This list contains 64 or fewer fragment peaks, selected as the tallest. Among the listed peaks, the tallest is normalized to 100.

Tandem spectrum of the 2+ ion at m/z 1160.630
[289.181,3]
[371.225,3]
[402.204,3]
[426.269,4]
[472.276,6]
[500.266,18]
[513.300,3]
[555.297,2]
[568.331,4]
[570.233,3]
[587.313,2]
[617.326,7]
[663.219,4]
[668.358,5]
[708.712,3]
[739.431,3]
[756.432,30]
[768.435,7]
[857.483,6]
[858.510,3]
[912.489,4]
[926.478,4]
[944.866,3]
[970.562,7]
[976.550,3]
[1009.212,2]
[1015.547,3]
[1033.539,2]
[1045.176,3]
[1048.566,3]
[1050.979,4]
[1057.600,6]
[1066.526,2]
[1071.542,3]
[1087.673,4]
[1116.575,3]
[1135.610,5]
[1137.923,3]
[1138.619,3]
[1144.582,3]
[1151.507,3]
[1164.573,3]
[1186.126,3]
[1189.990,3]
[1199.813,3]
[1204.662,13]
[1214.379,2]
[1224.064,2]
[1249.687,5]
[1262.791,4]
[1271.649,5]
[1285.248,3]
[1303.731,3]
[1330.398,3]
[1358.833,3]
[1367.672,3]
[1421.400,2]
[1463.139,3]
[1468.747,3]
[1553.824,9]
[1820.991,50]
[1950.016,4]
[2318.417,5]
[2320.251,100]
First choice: VTGLEPGISYVFSLTPIQSGVR
Assignment confidence: probable
Molecular formula: C106H170N26O32
Monoisotopic mass: 2319.2474 Da
Precursor neutral mass: 2319.245 Da
Labelled peaks:
371.225,b4
472.276,a5
500.266,b5
617.326,PGISYV internal
756.432,y7
857.483,y8
970.562,y9
1057.600,y10
1116.575,b11
1204.662,y11
1303.731,y12
1553.824,y14
1820.991,y17
1950.016,y18
2320.251,precursor

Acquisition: Sample organism: Mus musculus. The sample: material: sperm from caudal epididymis; time: 8 weeks old; multiplexed genotypes: Tmem232 knockout and wild type. Protein cleavage by trypsin. Acquisition was done on timsTOF Pro. Note that fragments of known charge are reported as if singly charged.